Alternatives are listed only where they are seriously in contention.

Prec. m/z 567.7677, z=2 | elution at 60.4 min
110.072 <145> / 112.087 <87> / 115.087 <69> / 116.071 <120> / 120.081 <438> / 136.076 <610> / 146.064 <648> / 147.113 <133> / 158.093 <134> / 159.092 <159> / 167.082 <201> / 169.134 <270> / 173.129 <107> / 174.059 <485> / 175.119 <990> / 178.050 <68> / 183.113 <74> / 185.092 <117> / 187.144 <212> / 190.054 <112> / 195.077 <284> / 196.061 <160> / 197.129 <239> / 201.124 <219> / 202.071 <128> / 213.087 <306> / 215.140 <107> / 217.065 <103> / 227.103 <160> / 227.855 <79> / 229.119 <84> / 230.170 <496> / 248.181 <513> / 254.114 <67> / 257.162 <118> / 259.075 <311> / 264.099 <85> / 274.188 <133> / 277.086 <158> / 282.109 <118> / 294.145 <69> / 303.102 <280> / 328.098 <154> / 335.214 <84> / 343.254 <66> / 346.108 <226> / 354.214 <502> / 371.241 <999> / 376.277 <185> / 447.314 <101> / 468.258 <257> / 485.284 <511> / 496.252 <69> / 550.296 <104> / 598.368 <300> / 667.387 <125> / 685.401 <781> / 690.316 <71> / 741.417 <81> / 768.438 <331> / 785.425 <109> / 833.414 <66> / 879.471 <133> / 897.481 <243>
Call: [Acetyl]-MEM[Oxidation]SLNPVR, 0.98
Precursor mass error: -0.1 ppm; Matched intensity: 56%; Bond coverage: 8 of 8; From protein: T-complex protein 1 subunit beta (CCT2, Q9W392); Protein positions: 1-9; Measured neutral mass: 1133.521 Da; Order not shown by the fragments: none
Assignments: 175.119 (y1), 274.188 (y2), 371.241 (y3), 485.284 (y4), 598.368 (y5), 685.401 (y6), 174.059 (b1), 303.102 (b2), 158.093 (y1-NH3), 257.162 (y2-NH3), 354.214 (y3-NH3), 468.258 (y4-NH3), 667.387 (y6-H2O), 768.438 (y7-CH4SO), 897.481 (y8-CH4SO), 146.064 (a1), 169.134 (internal PV-CO), 173.129 (internal SL-CO), 183.113 (internal SL-H2O), 197.129 (internal PV), 201.124 (internal SL), 259.075 (internal EM[Oxidation]-H2O), 277.086 (internal EM[Oxidation]), 112.087 (immonium R-NH3)

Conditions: Sampled organism(s): Drosophila melanogaster. Experimental condition: extract: iPOND streptavidin pull-down of EdU-labelled nascent chromatin; multiplexed conditions: EdU pulse and thymidine chase replicates. Protein cleavage by trypsin. For these spectra the fragmentation method was HCD.